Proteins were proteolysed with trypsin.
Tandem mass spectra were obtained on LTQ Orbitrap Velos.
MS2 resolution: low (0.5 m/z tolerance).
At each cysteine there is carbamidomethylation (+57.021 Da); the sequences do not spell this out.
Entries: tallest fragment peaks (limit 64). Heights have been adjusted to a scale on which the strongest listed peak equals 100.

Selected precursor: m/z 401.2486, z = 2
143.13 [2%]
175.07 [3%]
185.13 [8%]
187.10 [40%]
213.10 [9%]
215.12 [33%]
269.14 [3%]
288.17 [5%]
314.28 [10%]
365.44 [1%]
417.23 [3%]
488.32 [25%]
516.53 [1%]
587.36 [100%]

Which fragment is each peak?
y1: 175.07
y2: 288.17
y3: 417.23
y4: 488.32
y5: 587.36
b2: 215.12
b3: 314.28
a2: 187.10

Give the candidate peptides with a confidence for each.
TLVAELR
Conf.: almost certain, 99%

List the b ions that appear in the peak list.
b2 and b3.

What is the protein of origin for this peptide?
Mitochondrial-type heat shock protein 70 (CGC20_6570, A0A504XAT7), residues 1245 to 1251 (other genes whose proteins hold it: 9).